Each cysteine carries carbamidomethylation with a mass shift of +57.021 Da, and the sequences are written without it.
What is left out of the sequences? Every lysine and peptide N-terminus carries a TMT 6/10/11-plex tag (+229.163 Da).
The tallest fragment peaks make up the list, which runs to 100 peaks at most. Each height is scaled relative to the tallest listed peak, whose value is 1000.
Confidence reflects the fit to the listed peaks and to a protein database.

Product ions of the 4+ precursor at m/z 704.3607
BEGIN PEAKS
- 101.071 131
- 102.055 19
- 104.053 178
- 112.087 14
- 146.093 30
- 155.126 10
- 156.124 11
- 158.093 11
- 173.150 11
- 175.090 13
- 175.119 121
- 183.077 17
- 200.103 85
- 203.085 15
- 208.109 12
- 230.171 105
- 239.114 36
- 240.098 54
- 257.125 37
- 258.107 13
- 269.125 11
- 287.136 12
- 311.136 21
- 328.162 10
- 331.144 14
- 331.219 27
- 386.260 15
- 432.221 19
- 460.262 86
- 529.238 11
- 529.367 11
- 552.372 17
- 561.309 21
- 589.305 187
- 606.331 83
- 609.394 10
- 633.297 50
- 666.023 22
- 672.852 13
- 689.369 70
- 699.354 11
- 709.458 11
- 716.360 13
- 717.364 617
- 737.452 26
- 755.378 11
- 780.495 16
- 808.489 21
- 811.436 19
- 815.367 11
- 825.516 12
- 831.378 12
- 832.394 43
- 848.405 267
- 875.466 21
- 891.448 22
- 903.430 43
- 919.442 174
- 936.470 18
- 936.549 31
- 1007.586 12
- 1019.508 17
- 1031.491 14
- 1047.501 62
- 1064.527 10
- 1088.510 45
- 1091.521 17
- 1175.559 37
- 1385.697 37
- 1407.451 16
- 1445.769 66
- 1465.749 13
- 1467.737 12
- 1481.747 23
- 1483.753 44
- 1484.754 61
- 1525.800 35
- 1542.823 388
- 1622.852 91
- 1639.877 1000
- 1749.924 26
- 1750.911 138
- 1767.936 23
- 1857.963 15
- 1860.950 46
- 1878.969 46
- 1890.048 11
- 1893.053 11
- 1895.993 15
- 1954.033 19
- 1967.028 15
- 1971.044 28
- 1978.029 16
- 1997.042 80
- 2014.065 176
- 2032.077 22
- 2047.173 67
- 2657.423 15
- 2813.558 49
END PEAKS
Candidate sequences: {"TEEQMAQQPPKGQAQASNGAER": "99%"}
Theoretical neutral mass: 2813.4132 Da
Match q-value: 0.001
Source protein: GRAM domain-containing protein 4 (GRAMD4, Q6IC98)
Position in protein: 136-157
Taxon: Homo sapiens
Residues whose order the peaks leave open: Q15-A16, S17-N18, G19-E21
Matched peaks: 101.071: Q immonium, 102.055: E immonium, 104.053: M immonium, 112.087: R-NH3 immonium, 158.093: y1-NH3, 175.090: internal MA-CO, 175.119: y1, 200.103: internal AQ, 203.085: internal MA, 230.171: cleaved tag, 257.125: internal QQ, 287.136: y2-NH3, 328.162: internal AQQ, 331.144: internal QMA, 331.219: b1, 432.221: y4, 460.262: b2, 529.238: y5-NH3, 552.372: internal PPK, 561.309: a3, 589.305: b3, 609.394: internal PPKG, 633.297: y6, 689.369: a4, 699.354: b4-H2O, 717.364: b4, 737.452: internal PPKGQ, 808.489: internal PPKGQA, 811.436: y14-H2O(2+), 815.367: y8-NH3, 831.378: b5-NH3, 832.394: y8, 848.405: b5, 875.466: y15-H2O(2+), 891.448: a6, 903.430: y9, 919.442: b6, 1019.508: a7, 1031.491: y10, 1047.501: b7, 1088.510: y11, 1175.559: b8, 1445.769: y12, 1525.800: y13-NH3, 1542.823: y13, 1622.852: y14-NH3, 1639.877: y14, 1749.924: y15-H2O, 1750.911: y15-NH3, 1767.936: y15, 1878.969: y16-NH3, 1895.993: y16, 1967.028: y17

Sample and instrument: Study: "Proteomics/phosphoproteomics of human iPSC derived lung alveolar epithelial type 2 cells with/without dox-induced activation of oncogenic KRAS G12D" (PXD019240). The origin of the sample is Homo sapiens. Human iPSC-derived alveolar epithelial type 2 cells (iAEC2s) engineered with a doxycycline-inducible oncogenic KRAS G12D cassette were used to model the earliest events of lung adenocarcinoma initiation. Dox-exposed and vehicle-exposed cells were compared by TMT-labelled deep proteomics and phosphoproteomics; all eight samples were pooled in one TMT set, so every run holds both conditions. Experimental condition: strain: iPSC line with NKX2-1 GFP and SFTPC tdTomato reporters; material: iPSC-derived alveolar epithelial type 2 cells; genotype: doxycycline-inducible KRAS G12D in AAVS1; extract: whole proteome; tmt mix: doxycycline vs vehicle. Protease used: trypsin. Instrument of acquisition: Q Exactive HF-X. The software merged each recognised isotope cluster into one peak at charge 1.